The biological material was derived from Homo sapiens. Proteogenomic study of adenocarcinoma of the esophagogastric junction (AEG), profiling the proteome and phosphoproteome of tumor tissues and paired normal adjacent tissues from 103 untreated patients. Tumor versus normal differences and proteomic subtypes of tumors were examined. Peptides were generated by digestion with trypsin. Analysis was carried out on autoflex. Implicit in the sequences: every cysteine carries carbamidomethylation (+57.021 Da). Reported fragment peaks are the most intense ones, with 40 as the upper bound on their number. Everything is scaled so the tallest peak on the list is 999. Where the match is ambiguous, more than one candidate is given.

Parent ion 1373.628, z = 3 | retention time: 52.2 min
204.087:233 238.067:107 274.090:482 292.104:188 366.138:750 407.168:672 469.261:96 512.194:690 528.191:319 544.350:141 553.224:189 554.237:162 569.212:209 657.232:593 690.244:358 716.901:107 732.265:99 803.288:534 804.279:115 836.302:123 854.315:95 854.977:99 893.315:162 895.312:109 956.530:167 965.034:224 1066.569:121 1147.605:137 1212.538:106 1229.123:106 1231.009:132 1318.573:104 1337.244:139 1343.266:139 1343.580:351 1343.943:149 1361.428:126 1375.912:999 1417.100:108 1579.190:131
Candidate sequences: unassigned